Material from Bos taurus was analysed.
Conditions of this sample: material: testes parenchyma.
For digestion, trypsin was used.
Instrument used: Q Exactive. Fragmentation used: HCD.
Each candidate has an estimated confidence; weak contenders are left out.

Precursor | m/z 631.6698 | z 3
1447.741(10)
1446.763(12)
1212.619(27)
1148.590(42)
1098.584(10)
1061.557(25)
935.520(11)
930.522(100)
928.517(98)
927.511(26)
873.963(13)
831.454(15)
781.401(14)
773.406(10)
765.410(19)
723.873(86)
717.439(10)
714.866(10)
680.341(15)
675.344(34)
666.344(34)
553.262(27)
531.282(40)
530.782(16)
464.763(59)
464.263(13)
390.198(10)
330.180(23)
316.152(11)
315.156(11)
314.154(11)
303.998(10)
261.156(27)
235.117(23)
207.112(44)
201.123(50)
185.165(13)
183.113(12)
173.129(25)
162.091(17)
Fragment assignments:
  261.156 y2
  390.198 y3
  553.262 y4
  666.344 y5
  765.410 y6
  935.520 y8
  1098.584 y9
  1212.619 y10
  675.344 y11++
  723.873 y12++
  773.406 y13++
  714.866 y12-H2O++
  330.180 b3-H2O
  207.112 a2
Top candidate: FSLVPHNYGLVLYENK
Probability: 99%
Elemental formula: C90H133N21O24 | Calculated mass: 1891.9832 Da | Error: +2.3 ppm | Protein match: Protein Niban 2 (NIBAN2, A0AAA9RW37) | Organism: Bos taurus | Observed mass: 1891.988 Da